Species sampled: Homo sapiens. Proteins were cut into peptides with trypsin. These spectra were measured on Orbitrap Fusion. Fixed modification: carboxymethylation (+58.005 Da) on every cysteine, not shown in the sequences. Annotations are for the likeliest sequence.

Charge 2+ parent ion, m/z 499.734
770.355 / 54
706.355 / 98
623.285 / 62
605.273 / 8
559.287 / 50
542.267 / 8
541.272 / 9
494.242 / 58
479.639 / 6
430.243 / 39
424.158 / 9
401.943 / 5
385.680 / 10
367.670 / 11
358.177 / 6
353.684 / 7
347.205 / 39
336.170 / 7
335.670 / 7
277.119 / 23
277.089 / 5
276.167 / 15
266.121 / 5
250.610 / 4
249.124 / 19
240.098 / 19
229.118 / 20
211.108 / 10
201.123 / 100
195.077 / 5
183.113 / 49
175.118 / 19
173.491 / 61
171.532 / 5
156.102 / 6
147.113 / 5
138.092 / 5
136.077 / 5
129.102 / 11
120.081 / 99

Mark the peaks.
175.118 y1, 276.167 y2, 347.205 y3, 494.242 y4, 623.285 y5, 770.355 y6, 385.680 y6++, 229.118 b2, 430.243 y4-CH4SO, 559.287 y5-CH4SO, 605.273 y5-H2O, 706.355 y6-CH4SO, 211.108 b2-H2O, 358.177 b3-H2O, 201.123 a2, 249.124 int FE-CO, 277.089 int EM[Oxidation], 277.119 int FE, 424.158 int FEM[Oxidation], 120.081 immonium F

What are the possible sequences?
1. EVFEM[Oxidation]ATR (confident)

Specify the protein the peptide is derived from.
Transforming protein RhoA (RHOA, P61586), residues 169 to 176; number of other genes with the same peptide: 1.

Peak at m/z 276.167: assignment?
The peak at m/z 276.167 is y2: the last 2 residues (TR), charge 1+.

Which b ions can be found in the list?
b2.